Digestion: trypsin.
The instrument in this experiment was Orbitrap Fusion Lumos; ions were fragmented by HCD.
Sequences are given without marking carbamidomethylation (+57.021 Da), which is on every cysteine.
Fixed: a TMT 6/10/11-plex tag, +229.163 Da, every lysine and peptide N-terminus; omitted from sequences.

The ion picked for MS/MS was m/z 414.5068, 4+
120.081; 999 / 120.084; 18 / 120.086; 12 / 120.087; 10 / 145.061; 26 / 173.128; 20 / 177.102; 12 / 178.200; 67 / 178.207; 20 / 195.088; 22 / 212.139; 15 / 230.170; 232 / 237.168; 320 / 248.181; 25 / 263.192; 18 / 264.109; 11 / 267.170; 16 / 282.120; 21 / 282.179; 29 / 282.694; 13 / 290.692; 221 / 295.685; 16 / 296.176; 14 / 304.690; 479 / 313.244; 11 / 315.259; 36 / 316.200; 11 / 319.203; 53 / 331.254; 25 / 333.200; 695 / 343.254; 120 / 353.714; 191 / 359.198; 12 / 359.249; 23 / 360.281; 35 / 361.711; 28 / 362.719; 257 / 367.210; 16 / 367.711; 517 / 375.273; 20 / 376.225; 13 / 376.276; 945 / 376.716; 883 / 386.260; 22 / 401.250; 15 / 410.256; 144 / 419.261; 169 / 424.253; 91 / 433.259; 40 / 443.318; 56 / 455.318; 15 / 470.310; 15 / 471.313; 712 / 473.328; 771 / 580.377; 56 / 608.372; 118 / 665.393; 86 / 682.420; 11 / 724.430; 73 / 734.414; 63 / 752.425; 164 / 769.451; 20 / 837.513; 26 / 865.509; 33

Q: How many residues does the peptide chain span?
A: 11 amino acid residues.

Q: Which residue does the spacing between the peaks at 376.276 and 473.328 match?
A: Spacing 97.052 -> proline (P), residue mass 97.053.

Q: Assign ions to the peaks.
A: imm F at 120.08 | y1 at 376.28 | b5^2+ at 376.72 | y2 at 473.33 | b2 at 471.31 | b4^2+ at 333.20 | b5-H2O^2+ at 367.71 | b3^2+ at 304.69 | y2^2+ at 237.17 | whole tag at 230.17 | b5 at 752.43 | b1 at 343.25 | b3 at 608.37 | b6-H2O^2+ at 424.25 | b4 at 665.39 | a5 at 724.43 | b5-H2O at 734.41 | a3 at 580.38 | a2 at 443.32 | b6^2+ at 433.26 | a1 at 315.26 | b6 at 865.51 | a6 at 837.51 | internal-GS at 145.06 | y1-NH3 at 359.25 | internal-HG at 195.09 | internal-HGS at 282.12 | b3-H2O^2+ at 295.69 | y2-H2O at 455.32 | b3-NH3^2+ at 296.18 | internal-HGS-H2O at 264.11

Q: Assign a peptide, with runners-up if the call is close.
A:
- LQHGSILGFPK 99%